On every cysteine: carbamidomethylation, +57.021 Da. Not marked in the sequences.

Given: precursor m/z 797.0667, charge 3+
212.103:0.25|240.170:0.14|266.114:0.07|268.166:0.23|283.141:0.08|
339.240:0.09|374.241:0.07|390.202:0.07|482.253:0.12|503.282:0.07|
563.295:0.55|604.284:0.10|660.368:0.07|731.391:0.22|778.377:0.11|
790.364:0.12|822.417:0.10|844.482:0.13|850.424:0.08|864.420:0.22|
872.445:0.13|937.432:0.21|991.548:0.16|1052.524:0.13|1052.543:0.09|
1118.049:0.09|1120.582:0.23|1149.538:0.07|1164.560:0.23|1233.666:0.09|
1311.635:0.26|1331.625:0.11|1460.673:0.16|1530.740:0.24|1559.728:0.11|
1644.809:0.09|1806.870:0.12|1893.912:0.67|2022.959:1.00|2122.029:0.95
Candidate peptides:
  GPIVESYIGFIESYRDPFGSR (0.90)
Mods: none | Calculated monoisotopic mass: 2388.1750 Da | Precursor mass error: +1.4 ppm | Bond coverage: 8 of 20 | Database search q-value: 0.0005 | Species: Danio rerio | Precursor neutral mass: 2388.178 Da
Annotation: 563.295 (y5); 1530.740 (y13); 822.417 (y14²⁺); 1806.870 (y15); 1893.912 (y16); 2022.959 (y17); 2122.029 (y18); 1118.049 (y19²⁺); 268.166 (b3); 1052.524 (y18-H2O²⁺); 240.170 (a3); 390.202 (internal FIE)

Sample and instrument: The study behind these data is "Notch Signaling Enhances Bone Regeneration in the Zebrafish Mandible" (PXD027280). The sample was obtained from Danio rerio. Conditions of this sample: material: regenerating mandible tissue. Protein digestion was performed with trypsin. Mass spectrometer: Q Exactive HF. Where isotope peaks gave a fragment's charge, it was converted to its singly charged m/z.